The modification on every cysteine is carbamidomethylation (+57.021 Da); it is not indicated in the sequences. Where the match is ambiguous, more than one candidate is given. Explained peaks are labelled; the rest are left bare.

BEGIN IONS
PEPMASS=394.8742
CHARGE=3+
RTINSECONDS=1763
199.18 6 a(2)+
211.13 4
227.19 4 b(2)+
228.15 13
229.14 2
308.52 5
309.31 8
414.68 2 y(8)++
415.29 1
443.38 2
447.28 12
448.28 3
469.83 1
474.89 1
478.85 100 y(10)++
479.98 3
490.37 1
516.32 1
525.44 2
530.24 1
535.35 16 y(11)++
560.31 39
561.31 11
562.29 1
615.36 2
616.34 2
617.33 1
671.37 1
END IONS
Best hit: IIAGHADATEGK - 0.90
Formula: C50H83N15O18; Monoisotopic mass: 1181.6041 Da; Matched intensity: 52%; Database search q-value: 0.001

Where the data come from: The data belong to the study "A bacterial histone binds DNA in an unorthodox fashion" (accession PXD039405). The enzyme used for digestion was trypsin. Method used for fragmentation: CID. Fragment tolerance: 0.5 m/z.